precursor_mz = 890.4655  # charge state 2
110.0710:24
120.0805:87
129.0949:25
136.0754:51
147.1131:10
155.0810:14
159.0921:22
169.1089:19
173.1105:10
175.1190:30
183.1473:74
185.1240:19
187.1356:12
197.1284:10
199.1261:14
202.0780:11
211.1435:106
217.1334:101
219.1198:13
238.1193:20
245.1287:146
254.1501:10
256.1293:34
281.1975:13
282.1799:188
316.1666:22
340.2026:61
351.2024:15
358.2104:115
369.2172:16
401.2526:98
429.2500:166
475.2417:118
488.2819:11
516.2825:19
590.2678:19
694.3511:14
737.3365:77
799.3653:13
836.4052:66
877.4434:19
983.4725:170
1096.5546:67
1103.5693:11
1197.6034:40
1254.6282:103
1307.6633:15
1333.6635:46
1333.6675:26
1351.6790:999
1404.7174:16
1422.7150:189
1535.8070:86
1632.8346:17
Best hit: FPLAPGTIFVFDNWR (99%)
Modified residues: none; Elemental formula: C88H122N20O20; Calculated mass: 1778.9144 Da; Bonds covered: 12 of 14; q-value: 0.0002; Residues the ladder does not order: F1-P2, N13-W14
Assignments:
120.0805 imm. F
155.0810 internal PG
159.0921 imm. W
175.1190 y_1
183.1473 internal PL-28
211.1435 internal PL
217.1334 a_2
238.1193 internal PGT-18
245.1287 b_2
256.1293 internal PGT
282.1799 internal PLA
340.2026 b_3-18
358.2104 b_3
401.2526 a_4
429.2500 b_4
475.2417 y_3
516.2825 internal PGTIF
590.2678 y_4
737.3365 y_5
836.4052 y_6
983.4725 y_7
1096.5546 y_8
1197.6034 y_9
1254.6282 y_10
1333.6675 y_11-18
1351.6790 y_11
1404.7174 y_12-18
1422.7150 y_12
1535.8070 y_13

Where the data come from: Cleavage enzyme: trypsin.